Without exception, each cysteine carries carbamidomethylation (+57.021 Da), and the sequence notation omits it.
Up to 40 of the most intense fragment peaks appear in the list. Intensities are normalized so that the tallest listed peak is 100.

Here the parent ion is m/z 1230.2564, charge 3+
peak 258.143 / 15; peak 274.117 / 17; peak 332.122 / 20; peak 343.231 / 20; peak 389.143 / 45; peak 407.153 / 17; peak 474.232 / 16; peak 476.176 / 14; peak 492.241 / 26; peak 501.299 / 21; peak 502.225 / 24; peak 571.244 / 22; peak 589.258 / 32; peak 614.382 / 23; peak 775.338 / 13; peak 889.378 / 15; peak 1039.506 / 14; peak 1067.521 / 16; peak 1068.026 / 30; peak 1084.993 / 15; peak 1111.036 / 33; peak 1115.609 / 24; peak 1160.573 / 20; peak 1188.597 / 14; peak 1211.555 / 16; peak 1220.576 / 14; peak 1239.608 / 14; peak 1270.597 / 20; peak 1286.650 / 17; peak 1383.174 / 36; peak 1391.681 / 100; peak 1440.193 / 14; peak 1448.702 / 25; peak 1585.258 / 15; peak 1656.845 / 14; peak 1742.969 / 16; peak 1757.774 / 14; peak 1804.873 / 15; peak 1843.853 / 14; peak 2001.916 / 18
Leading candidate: EGYGLSWNPNLSGSLLSASDDHTVCLWDISAVPK
Match confidence: 60%
Observed mass: 3687.747 Da
Ions assigned:
343.231 → y3
501.299 → y5
614.382 → y6
1188.597 → y10
1391.681 → y26^2
1448.702 → y27^2
1585.258 → y29^2
407.153 → b4
1220.576 → y23-H2O^2
1383.174 → y26-NH3^2
1440.193 → y27-NH3^2
332.122 → b3-H2O
389.143 → b4-H2O
502.225 → b5-H2O
589.258 → b6-H2O
775.338 → b7-H2O
889.378 → b8-H2O
258.143 → GLS internal
274.117 → SW internal
474.232 → TVCL internal

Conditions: Species: Sparus aurata. Conditions of this sample: material: skin mucus; treatment: hypoxia. Cleaved with trypsin. Mass spectrometer: Q Exactive.